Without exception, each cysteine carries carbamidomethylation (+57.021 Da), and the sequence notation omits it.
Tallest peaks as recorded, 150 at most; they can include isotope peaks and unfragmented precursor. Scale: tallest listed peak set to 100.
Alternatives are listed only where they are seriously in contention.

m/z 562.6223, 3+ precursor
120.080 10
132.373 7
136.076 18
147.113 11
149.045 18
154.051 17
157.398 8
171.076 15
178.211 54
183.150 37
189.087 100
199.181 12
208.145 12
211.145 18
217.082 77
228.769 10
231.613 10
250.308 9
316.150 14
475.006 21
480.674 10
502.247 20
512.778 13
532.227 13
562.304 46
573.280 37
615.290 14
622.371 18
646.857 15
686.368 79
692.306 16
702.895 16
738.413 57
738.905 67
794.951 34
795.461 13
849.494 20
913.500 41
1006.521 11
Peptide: SESDILQNILAAM[Oxidation]HK
Estimated confidence: very strong
Could also be: none
Calculated monoisotopic mass: 1684.8454 Da
Protein's organism: Trichoplusia ni
Peak assignments:
- 147.11: y1
- 502.25: y4
- 573.28: y5
- 686.37: y6
- 913.50: y8
- 217.08: b2
- 532.23: b5
- 622.37: y6-CH4SO
- 849.49: y8-CH4SO
- 189.09: a2
- 316.15: int(SDI)

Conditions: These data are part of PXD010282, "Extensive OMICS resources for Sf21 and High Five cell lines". Species in the dataset: Spodoptera frugiperda and Trichoplusia ni. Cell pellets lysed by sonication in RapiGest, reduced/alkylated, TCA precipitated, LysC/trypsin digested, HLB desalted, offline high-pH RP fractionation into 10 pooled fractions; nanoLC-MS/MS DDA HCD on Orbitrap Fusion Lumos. Conditions of this sample: strain: High Five; material: cells; extract: tryptic peptides, high pH reversed-phase prefractionated; method: MaxQuant Andromeda peak list, HCD FTMS. Proteolysis: trypsin. Where isotope peaks gave a fragment's charge, it was converted to its singly charged m/z.